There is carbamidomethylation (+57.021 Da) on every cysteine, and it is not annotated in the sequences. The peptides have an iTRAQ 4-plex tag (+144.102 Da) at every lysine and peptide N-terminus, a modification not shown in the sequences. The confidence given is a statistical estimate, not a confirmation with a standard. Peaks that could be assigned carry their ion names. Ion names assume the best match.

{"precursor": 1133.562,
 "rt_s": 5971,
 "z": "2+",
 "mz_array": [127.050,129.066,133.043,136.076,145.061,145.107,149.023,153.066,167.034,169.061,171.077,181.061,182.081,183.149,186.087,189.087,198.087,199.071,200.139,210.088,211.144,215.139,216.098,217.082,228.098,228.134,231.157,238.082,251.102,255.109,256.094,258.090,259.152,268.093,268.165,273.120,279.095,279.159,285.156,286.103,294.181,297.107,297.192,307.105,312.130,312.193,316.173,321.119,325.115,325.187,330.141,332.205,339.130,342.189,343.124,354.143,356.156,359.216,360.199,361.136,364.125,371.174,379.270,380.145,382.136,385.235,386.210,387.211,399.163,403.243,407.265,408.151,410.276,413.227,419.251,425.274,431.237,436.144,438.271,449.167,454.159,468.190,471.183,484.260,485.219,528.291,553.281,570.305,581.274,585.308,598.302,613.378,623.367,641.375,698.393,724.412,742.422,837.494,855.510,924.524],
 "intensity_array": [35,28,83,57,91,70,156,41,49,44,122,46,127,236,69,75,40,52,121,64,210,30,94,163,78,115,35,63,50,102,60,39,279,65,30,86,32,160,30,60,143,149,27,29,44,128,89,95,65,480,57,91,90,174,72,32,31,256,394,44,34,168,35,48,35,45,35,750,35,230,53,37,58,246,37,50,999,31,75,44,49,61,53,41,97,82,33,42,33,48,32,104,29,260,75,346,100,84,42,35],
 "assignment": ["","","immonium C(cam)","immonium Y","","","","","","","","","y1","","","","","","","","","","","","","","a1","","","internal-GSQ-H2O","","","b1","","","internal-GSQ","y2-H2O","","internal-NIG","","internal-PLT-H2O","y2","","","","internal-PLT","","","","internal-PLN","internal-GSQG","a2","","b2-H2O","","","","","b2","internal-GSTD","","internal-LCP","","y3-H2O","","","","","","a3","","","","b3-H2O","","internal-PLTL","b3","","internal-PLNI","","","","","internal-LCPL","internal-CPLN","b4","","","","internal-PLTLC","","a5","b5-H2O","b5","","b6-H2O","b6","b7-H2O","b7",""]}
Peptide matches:
1) NTAPLTLCPLNIGSQGSTDY 90%
Mods: only the fixed ones; Elemental formula: C94[13C]3H156N25[15N]O34S; Intensity explained: 52%; Protein match: E3 ubiquitin-protein ligase TRIM21 (TRIM21, P19474); Location: 456-475; Precursor neutral mass: 2265.109 Da; Residues whose order the peaks leave open: C8-T18

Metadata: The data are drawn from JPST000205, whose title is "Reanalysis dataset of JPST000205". The sample is from Homo sapiens. Sample conditions: strain: HCT116; material: cells; health: colorectal cancer; itraq mix: metastatic clone (116, 117) vs non-metastatic parent clone (114, 115). Enzymatic digestion was performed using trypsin. The measurements were made on LTQ Orbitrap Velos.